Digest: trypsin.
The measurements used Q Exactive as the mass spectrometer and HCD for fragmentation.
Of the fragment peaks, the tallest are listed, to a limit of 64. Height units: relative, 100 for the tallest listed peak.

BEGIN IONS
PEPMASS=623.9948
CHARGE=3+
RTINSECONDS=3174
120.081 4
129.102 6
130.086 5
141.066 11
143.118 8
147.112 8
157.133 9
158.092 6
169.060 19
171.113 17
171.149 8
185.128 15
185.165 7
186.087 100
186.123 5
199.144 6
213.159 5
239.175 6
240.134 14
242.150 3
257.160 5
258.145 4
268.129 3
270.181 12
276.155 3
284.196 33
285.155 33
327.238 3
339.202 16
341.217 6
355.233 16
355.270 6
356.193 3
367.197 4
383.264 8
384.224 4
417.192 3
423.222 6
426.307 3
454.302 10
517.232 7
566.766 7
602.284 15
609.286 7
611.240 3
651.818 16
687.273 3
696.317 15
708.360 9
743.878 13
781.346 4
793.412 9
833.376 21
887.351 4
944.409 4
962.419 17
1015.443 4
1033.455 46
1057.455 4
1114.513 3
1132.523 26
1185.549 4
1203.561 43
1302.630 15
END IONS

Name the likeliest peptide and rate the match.
ANVVALVAVAEHSGEFEK (prob. 99%)

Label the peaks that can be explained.
147.112 = y_1 +K; 276.155 = y_2 +E; 423.222 = y_3 +F; 609.286 = y_5 +GE; 696.317 = y_6 +S; 833.376 = y_7 +H; 417.192 = y_7++; 962.419 = y_8 +E; 1033.455 = y_9 +A; 517.232 = y_9++; 1132.523 = y_10 +V; 566.766 = y_10++; 1203.561 = y_11 +A; 602.284 = y_11++; 1302.630 = y_12 +V; 651.818 = y_12++; 708.360 = y_13++ +L; 743.878 = y_14++ +A; 793.412 = y_15++ +V; 186.087 = b_2 +AN; 285.155 = b_3 +V; 384.224 = b_4 +V; 129.102 = y_1-H2O; 130.086 = y_1-NH3; 258.145 = y_2-H2O; 944.409 = y_8-H2O; 1015.443 = y_9-H2O; 1114.513 = y_10-H2O; 1185.549 = y_11-H2O; 169.060 = b_2-NH3; 268.129 = b_3-NH3; 367.197 = b_4-NH3; 158.092 = a_2; 257.160 = a_3; 143.118 = int(VA-CO); 157.133 = int(AL-CO); 171.113 = int(VA); 171.149 = int(VV-CO); 185.128 = int(AL); 185.165 = int(LV-CO); 199.144 = int(VV); 213.159 = int(LV); 242.150 = int(AVA); 270.181 = int(VVA); 284.196 = int(VAL); 341.217 = int(VAVA); 355.233 = int(ALVA); 383.264 = int(VVAL); 120.081 = imm F